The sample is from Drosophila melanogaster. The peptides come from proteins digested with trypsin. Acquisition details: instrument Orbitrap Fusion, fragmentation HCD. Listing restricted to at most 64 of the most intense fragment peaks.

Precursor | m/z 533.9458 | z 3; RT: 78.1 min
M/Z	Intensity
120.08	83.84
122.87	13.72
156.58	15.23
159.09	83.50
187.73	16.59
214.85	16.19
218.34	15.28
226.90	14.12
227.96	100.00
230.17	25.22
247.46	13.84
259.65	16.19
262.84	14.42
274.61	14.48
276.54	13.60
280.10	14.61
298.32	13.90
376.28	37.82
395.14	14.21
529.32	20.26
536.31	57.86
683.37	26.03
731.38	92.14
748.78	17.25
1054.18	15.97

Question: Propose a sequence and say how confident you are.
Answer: [TMT6plex]-ALDSDWFC[Carbamidomethyl]K[TMT6plex], 99%

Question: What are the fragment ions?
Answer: 120.08 is F immonium, 159.09 is W immonium, 230.17 is whole tag, 376.28 is y1, 529.32 is b3, 536.31 is y2, 683.37 is y3, 731.38 is b5